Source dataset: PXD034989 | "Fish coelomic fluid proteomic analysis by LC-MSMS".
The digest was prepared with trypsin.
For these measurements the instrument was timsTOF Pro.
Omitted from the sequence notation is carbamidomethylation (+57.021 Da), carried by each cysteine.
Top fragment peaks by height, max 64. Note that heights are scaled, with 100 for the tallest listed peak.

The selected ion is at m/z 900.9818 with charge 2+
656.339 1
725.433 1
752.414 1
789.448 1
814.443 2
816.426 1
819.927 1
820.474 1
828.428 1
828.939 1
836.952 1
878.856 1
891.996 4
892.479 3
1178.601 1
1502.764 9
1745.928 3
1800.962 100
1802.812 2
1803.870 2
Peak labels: {"y14": 1502.764, "b7": 725.433, "precursor-H2O(2+)": 891.996, "precursor-NH3(2+)": 892.479, "precursor": 1800.962}
Peptide call: VAKPDITDNKDGTVTVK 60%
Neutral mass: 1799.949 Da